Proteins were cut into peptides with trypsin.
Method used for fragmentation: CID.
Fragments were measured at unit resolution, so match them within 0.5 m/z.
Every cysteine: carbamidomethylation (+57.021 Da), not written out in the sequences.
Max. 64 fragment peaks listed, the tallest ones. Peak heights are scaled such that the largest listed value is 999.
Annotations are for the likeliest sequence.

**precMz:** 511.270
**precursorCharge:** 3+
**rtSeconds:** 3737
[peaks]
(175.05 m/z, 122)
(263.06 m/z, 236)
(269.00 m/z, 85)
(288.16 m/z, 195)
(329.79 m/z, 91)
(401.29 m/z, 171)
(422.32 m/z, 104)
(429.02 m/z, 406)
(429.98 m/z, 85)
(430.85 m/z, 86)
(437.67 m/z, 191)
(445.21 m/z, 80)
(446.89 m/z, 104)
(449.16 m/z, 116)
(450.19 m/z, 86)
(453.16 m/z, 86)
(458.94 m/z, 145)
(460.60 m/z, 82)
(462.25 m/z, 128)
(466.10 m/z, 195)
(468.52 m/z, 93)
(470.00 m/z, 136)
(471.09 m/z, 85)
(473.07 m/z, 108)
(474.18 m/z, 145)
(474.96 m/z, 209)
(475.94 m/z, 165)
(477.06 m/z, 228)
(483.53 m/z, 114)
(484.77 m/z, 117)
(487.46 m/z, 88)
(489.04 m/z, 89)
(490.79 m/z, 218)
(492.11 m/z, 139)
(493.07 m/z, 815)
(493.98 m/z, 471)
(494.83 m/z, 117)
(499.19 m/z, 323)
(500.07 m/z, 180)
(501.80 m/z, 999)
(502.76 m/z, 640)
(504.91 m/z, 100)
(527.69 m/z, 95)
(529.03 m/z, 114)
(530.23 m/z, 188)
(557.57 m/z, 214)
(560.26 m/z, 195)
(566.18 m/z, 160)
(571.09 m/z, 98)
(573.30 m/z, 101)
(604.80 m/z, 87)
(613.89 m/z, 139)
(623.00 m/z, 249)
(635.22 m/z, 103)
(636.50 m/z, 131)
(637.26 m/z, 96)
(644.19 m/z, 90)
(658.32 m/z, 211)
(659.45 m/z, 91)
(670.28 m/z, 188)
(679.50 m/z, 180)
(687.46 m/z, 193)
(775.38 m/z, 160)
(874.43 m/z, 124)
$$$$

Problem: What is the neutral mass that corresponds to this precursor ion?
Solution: Result 1530.788 Da; calc: (m/z − 1.00728) × 3.

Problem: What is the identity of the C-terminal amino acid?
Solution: Arginine (R)

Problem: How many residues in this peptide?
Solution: Its length is 14 residues.

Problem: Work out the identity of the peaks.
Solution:
  175.05 y1+
  288.16 y2+
  401.29 y3+
  530.23 y4+
  658.32 y5+
  687.46 y12++
  775.38 b8+
  874.43 b9+
  437.67 b9++
  501.80 b10++
  566.18 b11++
  623.00 b12++
  679.50 b13++
  499.19 b6-H2O+ or y8-H2O++
  659.45 y5+ 13C

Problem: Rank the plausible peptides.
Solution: SATGTVEEVQELIR 0.99

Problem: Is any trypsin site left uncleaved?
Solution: Zero.

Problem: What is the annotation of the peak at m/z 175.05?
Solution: m/z 175.05 is identified as y1+, representing the last residue (R), charge 1+.

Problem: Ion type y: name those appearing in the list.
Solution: y1, y2, y3, y4, y5 and y12.

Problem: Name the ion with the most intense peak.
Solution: m/z 501.80 is b10++: the first 10 residues (SATGTVEEVQ), charge 2+.